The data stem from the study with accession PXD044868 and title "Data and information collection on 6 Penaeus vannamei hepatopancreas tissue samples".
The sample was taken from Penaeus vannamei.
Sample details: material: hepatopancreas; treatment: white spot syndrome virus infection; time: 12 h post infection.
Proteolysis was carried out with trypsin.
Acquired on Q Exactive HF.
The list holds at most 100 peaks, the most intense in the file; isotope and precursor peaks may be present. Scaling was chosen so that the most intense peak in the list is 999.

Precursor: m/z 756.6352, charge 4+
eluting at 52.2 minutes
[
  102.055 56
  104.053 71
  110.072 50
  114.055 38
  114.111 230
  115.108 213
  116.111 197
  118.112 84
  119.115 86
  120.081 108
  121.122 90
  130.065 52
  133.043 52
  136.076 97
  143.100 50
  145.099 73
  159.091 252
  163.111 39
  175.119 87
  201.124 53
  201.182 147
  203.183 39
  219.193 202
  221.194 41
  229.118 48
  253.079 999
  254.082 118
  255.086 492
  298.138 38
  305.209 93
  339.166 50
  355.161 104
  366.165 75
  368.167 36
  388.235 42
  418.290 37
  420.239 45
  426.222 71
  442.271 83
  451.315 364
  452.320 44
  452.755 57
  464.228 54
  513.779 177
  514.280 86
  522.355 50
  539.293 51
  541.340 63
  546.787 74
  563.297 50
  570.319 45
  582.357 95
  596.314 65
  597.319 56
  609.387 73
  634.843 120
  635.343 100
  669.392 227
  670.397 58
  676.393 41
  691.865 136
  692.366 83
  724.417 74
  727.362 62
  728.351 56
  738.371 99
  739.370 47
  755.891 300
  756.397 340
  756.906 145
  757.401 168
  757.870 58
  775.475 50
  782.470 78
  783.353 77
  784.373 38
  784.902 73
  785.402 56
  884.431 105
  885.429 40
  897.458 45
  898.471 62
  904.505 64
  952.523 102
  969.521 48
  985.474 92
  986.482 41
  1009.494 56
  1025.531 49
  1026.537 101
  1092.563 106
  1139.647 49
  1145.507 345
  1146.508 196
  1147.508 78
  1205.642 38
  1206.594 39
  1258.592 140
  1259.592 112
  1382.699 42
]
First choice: [iTRAQ8plex]-HVIEADGLENWLSGDDGEISMK[iTRAQ8plex]
Reliability: confident
Modifications: an iTRAQ 8-plex tag on the N-terminus and an iTRAQ 8-plex tag on K22; Calculated mass: 3022.5167 Da; Bonds covered: 12 of 21; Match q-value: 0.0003; Protein: NFX1-type zinc finger-containing protein 1 (C7M84_018801, A0A423SGM6); Residues: 701-722; Species: Penaeus vannamei; Measured neutral mass: 3022.512 Da
What each peak is: 102.055 (imm(E)), 104.053 (imm(M)), 110.072 (imm(H)), 114.111 (reporter ion), 115.108 (reporter ion), 116.111 (reporter ion), 118.112 (reporter ion), 119.115 (reporter ion), 121.122 (reporter ion), 159.091 (imm(W)), 305.209 (cleaved tag), 442.271 (b1), 451.315 (y1), 452.320 (y1+i), 513.779 (b7^2), 514.280 (b7^2+i), 541.340 (b2), 570.319 (b8^2), 582.357 (y2), 634.843 (b9^2), 635.343 (b9^2+i), 669.392 (y3), 670.397 (y3+i), 691.865 (b10^2), 692.366 (b10^2+i), 728.351 (y11^2), 782.470 (y4), 784.902 (b11^2), 785.402 (b11^2+i), 969.521 (b6), 1026.537 (b7), 1139.647 (b8), 1382.699 (b10)